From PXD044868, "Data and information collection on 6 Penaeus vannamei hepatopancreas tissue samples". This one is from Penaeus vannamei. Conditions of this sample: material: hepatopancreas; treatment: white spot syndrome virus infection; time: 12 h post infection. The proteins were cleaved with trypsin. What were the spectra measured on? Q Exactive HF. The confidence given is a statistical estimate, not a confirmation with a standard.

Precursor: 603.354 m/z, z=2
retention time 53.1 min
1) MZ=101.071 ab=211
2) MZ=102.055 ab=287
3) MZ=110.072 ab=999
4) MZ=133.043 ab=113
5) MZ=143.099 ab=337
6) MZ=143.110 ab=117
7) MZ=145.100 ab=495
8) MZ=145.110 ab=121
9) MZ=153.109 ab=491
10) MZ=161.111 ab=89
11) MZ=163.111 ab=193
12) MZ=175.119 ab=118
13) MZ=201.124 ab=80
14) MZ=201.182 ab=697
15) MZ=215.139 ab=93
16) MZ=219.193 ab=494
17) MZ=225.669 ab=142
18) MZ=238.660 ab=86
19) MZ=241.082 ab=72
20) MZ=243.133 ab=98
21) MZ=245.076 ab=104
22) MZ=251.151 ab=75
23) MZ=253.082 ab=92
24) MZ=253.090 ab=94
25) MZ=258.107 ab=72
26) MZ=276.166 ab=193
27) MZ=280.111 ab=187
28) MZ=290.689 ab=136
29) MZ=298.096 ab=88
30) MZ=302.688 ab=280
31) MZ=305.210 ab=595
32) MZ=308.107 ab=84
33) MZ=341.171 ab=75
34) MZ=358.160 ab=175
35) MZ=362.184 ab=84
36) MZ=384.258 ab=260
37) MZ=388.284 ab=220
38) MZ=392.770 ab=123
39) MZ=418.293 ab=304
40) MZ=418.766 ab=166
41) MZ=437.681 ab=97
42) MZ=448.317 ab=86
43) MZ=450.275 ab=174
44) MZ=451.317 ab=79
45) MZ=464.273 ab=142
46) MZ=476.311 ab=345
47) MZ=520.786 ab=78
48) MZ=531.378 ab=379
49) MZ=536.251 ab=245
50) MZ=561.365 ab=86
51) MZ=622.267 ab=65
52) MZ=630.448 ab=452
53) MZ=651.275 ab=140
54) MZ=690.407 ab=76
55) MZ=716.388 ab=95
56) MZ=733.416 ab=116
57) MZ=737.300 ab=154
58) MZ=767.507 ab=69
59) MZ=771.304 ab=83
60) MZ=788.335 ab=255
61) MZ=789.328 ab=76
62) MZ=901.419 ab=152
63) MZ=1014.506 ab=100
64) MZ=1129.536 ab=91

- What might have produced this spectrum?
  [iTRAQ8plex]-LLVHC[Carbamidomethyl]FL
Posterior probability: 85%

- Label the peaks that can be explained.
  imm H 110.07
imm C(cam) 133.04
tag ion 305.21
b4(2+) 384.26
b1 418.29
b5(2+) 464.27
b2 531.38
b3 630.45
b4 767.51

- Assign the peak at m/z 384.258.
  Ion b4(2+) is the peak at m/z 384.258: the first 4 residues (LLVH), charge 2+.